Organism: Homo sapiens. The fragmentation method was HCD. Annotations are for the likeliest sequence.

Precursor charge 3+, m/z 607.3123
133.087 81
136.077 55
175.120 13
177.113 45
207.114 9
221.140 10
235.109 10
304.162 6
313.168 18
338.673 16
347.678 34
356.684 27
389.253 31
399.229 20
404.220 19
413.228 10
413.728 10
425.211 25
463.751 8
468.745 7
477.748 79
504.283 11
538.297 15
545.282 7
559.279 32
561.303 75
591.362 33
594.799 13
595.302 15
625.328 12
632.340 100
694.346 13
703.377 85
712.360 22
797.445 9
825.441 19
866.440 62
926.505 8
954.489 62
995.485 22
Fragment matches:
175.12	y1 +R
389.25	y3 +IT
504.28	y4 +D
561.30	y5 +G
632.34	y6 +A
703.38	y7 +A
866.44	y8 +Y
995.49	y9 +E
425.21	b3 +RMH
538.30	b4 +I
625.33	b5 +S
313.17	b5 2+
712.36	b6 +S
356.68	b6 2+
825.44	b7 +L
413.23	b7 2+
954.49	b8 +E
477.75	b8 2+
559.28	b9 2+ +Y
594.80	b10 2+ +A
304.16	b5-H2O 2+
694.35	b6-H2O
347.68	b6-H2O 2+
404.22	b7-H2O 2+
468.75	b8-H2O 2+
797.45	a7
207.11	internal YA-CO
235.11	internal YA
136.08	Imm-Y
413.73	b7 2+ isotope
595.30	b10 2+ isotope
Candidate: RMHISSLEYAAGDITR
Assignment confidence: very high, 99%
Elemental formula: C77H126N24O25S
Calculated monoisotopic mass: 1818.9047 Da
Matched intensity: 80%
Cleavages seen: 12 of 15
Measured neutral mass: 1818.915 Da
Order not shown by the fragments: R1-H3, I14-T15